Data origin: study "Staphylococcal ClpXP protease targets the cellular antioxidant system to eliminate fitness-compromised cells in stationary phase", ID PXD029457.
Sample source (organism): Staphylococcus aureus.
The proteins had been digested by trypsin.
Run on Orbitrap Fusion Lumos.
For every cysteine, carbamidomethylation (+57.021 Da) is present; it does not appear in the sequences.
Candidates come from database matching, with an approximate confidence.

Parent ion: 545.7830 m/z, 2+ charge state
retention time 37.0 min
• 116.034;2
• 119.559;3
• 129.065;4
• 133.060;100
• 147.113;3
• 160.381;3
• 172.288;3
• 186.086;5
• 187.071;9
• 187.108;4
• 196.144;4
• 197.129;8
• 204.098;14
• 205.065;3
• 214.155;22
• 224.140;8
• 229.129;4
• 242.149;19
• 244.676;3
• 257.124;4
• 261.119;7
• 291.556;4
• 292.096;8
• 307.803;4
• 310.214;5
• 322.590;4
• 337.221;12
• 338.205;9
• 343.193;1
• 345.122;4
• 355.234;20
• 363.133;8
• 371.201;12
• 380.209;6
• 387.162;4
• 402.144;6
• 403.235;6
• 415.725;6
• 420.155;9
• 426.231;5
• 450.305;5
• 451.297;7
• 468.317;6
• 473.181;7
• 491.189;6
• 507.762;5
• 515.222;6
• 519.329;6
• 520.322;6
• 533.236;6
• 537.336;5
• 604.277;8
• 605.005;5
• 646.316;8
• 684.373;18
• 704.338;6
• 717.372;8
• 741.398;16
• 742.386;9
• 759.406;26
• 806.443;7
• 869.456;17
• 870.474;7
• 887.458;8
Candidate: QIIISM(+15.99)GAGAN, 99%
Mods: oxidation on M6
Molecular formula: C45H79N13O16S
Calculated mass: 1089.5488 Da
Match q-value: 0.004
Precursor neutral mass: 1089.551 Da
Termini: one end was not made by the enzyme
Order taken from the database: Q1-I2, S5-G7
Marked peaks: y1 = 133.060, b7 = 759.406, a2 = 214.155, b3 = 355.234, b2 = 242.149, b6-H2O = 684.373, b9-H2O = 869.456, b7-H2O = 741.398, y2 = 204.098, b3-H2O = 337.221, b7-NH3 = 742.386, b3-NH3 = 338.205, y2-NH3 = 187.071, int. SM(+15.99)GA = 363.133, int. SM(+15.99)G = 292.096, b2-H2O = 224.140, b9 = 887.458, y3 = 261.119, b4 = 468.317, b5-H2O = 537.336, b4-H2O = 450.305, y2-H2O = 186.086, int. GAGA = 257.124, int. GA = 129.065, int. M(+15.99)G = 205.065, y1-NH3 = 116.034